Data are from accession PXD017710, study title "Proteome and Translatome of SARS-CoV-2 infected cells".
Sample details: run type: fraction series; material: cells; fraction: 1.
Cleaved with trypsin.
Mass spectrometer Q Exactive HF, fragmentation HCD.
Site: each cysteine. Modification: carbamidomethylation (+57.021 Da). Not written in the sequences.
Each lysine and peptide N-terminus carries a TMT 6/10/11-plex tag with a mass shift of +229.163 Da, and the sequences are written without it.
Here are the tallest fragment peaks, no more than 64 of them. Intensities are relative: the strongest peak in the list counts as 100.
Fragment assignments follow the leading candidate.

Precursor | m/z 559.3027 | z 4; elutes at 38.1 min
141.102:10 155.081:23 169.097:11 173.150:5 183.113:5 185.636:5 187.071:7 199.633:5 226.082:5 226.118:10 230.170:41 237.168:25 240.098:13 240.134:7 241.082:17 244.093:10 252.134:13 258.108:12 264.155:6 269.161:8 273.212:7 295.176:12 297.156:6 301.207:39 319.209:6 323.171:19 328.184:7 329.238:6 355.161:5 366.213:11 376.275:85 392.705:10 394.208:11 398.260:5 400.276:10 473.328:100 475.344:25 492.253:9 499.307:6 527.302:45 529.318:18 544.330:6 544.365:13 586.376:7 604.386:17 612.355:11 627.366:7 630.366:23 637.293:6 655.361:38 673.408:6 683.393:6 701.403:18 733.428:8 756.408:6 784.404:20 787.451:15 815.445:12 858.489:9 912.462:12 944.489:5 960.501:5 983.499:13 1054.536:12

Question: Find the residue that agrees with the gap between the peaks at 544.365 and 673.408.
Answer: It works out to 129.043, which fits glutamate (E) (residue mass 129.043).

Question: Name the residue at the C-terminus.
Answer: K = lysine.

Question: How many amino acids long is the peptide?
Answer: Residue count: 19.

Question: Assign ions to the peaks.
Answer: {"141.102": "int. AP-CO", "155.081": "int. PG", "169.097": "int. AP", "187.071": "int. GE", "226.082": "int. GGE-H2O", "226.118": "int. APG", "230.170": "tag ion", "237.168": "y2(2+)", "240.098": "int. EQ-H2O", "240.134": "int. AAP", "244.093": "int. GGE", "252.134": "int. PGP", "258.108": "int. EQ", "273.212": "a1", "297.156": "int. AAPG", "301.207": "b1", "323.171": "int. APGP", "355.161": "int. PEQ", "376.275": "y1", "394.208": "int. PGPAA", "398.260": "b2", "473.328": "y2", "499.307": "a3", "527.302": "b3", "544.365": "y3", "627.366": "a4", "655.361": "b4", "673.408": "y4", "756.408": "a5", "784.404": "b5", "787.451": "y6", "858.489": "y7", "912.462": "b6", "983.499": "b7", "1054.536": "b8"}

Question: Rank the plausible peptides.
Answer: APEQEQAAPGPAAGGEAPK
P(correct): 0.99
Runners-up: none

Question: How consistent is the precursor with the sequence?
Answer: That is an error of +3.2 ppm, since the calculated m/z is 559.3009.

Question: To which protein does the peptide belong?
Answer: Brain acid soluble protein 1 (BASP1, P80723), residues 103 to 121.